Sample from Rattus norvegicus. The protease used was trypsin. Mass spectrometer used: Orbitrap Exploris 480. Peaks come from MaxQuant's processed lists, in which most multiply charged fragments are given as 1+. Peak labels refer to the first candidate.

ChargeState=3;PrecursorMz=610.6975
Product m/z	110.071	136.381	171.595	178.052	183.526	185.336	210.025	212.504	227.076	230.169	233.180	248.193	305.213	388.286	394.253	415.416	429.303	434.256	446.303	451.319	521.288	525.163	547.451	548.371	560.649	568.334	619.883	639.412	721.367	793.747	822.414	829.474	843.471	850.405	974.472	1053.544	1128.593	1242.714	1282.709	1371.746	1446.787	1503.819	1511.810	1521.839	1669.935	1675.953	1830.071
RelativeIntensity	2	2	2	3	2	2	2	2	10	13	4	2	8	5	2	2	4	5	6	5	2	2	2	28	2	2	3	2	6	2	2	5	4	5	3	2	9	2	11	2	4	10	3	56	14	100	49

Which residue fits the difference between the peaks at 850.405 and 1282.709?
Gap of 432.304 observed, consistent with residue mass 432.302 for lysine (K) with a TMTpro tag.

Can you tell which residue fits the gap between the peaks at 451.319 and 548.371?
The step is 97.052; proline (P) has residue mass 97.053 and matches it.

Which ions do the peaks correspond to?
305.21 intact tag | 434.26 b_1 | 451.32 y_1 | 521.29 b_2 | 548.37 y_2 | 619.88 y_5^2+ | 721.37 b_4 | 822.41 a_5 | 850.41 b_5 | 1282.71 b_6 | 1830.07 parent

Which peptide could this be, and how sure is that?
(+304.21)-ESAEEK(+304.21)PK(+304.21) 99%

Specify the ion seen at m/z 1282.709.
m/z 1282.709 is due to b_6, that is, the first 6 residues (ESAEEK), charge 1+.

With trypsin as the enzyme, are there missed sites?
The peptide contains none.